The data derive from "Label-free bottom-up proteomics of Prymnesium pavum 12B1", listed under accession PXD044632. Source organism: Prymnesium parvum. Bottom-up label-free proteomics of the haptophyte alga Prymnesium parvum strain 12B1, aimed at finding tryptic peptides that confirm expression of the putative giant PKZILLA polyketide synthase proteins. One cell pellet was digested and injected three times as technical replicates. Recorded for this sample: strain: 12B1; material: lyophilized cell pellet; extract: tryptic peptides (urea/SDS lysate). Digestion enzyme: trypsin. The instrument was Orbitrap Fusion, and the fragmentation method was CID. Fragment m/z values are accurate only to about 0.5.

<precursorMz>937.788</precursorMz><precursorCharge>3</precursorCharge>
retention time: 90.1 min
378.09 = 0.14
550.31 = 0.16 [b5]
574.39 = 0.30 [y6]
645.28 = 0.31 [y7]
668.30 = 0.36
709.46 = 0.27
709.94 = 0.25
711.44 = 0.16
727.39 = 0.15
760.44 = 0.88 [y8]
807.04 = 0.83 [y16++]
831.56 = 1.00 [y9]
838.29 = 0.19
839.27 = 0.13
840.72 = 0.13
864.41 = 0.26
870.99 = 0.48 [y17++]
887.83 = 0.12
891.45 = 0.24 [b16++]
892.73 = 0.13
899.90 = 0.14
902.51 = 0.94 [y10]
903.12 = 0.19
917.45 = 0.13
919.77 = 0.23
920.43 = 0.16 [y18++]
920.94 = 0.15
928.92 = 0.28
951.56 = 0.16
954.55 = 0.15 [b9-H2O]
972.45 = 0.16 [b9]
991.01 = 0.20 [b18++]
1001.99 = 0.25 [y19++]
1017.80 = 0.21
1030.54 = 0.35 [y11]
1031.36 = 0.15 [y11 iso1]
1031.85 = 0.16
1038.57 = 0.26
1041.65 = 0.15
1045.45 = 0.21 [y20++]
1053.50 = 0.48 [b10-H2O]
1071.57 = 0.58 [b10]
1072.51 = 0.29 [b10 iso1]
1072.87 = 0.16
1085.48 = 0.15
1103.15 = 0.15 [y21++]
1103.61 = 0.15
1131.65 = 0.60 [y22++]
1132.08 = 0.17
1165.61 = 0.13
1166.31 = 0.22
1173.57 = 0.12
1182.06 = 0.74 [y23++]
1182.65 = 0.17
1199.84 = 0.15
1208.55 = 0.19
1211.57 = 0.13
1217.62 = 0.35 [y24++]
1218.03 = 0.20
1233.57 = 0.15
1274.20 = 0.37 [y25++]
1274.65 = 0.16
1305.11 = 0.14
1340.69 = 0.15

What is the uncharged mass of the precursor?
Applying (m/z − 1.00728) × 3 yields 2810.342 Da.

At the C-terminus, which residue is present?
Lysine, K.

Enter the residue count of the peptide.
27 residues.

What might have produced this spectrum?
1. TYLATGDSYVKPLDEQQAADAADALGK [0.99]

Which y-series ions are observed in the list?
y6, y7, y8, y9, y10, y11, y16, y17, y18, y19, y20, y21, y22, y23, y24 and y25.

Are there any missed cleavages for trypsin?
Missed cleavages: none.